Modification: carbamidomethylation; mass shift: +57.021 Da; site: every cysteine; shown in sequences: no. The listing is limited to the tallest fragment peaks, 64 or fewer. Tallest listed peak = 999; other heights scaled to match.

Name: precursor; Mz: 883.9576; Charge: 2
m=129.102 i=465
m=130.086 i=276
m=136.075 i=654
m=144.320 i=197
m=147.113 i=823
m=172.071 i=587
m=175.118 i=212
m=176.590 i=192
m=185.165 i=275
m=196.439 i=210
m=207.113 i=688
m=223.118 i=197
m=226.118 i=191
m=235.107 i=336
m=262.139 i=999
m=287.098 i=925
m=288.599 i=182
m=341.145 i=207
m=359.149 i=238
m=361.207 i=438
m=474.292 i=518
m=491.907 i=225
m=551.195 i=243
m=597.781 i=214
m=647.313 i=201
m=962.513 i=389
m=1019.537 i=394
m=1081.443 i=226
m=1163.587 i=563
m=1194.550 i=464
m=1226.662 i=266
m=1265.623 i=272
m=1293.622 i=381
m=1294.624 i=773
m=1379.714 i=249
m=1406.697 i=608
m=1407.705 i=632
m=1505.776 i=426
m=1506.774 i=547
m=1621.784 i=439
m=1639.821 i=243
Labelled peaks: y(1) 147.11, y(2) 262.14, y(3) 361.21, y(4) 474.29, b(2) 235.11, b(11) 1194.55, b(11)^2 597.78, b(12) 1293.62, b(12)^2 647.31, b(13) 1406.70, b(14) 1505.78, y(1)-H2O 129.10, y(1)-NH3 130.09, a(2) 207.11, a(12) 1265.62, imm. Y 136.08, b(13)+i 1407.71, b(14)+i 1506.77
Peptide call: AYESFQRPSAGVLVDK (confidence 0.90)
Chemical formula: C79H123N21O25 | Monoisotopic mass: 1765.8999 Da | Precursor error: +0.4 ppm | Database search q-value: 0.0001 | Source protein: Mixed lineage kinase domain like pseudokinase (MLKL, A0A671U7C3) | Residues: 445-460 | Neutral mass: 1765.901 Da | Stretches of unproven order: A1-Y2, E3-G11

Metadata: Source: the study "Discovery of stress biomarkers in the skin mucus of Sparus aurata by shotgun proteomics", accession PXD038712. The sample under study is from Sparus aurata. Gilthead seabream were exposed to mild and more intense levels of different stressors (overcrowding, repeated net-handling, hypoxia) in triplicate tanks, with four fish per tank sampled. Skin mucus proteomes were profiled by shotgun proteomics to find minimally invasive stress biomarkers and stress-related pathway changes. Recorded for this sample: material: skin mucus; treatment: hypoxia. Peptides were generated by digestion with trypsin. Mass spectrometer used: Q Exactive.